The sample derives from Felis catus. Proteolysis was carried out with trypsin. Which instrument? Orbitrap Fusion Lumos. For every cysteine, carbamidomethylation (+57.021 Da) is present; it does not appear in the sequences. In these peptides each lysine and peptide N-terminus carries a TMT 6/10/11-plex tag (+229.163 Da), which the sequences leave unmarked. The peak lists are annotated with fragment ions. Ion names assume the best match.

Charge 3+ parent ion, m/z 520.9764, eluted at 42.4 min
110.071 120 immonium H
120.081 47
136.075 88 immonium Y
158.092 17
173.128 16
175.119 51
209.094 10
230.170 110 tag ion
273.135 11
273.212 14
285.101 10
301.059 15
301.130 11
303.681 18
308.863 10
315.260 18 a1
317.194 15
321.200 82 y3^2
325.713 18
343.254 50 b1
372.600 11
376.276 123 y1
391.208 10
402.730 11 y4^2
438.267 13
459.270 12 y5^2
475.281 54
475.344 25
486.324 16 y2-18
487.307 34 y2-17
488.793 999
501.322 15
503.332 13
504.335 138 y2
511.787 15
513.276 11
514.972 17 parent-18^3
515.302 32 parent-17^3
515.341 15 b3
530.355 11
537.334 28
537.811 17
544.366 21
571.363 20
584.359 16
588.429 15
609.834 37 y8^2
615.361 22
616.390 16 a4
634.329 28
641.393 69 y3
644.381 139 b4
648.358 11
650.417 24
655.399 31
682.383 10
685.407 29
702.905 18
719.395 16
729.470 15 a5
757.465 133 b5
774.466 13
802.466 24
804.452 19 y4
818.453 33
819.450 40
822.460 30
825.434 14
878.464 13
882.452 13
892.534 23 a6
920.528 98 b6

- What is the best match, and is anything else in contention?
  - LATELYHQK [0.99]

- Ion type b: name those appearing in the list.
  b1, b3, b4, b5 and b6.

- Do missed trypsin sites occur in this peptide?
  The peptide contains none.

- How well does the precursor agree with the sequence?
  Error -0.2 ppm vs. calculated m/z 520.9765.

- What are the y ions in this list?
  y1, y2, y3, y4, y5 and y8.